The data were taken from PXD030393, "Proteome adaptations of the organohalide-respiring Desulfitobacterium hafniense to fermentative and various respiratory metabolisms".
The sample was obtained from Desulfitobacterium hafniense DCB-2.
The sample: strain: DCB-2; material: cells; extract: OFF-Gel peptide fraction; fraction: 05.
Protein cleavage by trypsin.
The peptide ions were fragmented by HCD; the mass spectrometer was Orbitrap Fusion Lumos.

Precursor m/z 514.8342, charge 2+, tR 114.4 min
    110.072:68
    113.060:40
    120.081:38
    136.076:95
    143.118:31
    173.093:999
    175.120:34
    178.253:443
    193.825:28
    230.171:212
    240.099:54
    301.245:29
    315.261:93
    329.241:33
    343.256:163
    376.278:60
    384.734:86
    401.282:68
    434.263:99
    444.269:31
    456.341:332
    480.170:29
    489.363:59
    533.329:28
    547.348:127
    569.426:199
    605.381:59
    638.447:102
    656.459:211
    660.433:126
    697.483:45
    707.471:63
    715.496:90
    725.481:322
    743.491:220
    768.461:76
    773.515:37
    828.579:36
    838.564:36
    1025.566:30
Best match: (+229.16)-ILLSSLPG (99%)
Chemical formula: C45[13C]4H86N9[15N]O13; Calculated mass: 1027.6480 Da; Matched intensity: 60%; Cleavages seen: 6 of 7; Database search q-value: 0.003
Assigned peaks: 173.093 y2, 230.171 tag ion, 315.261 a1, 343.256 b1, 456.341 b2, 569.426 b3, 638.447 b4-H2O, 656.459 b4, 715.496 a5, 725.481 b5-H2O, 743.491 b5, 838.564 b6-H2O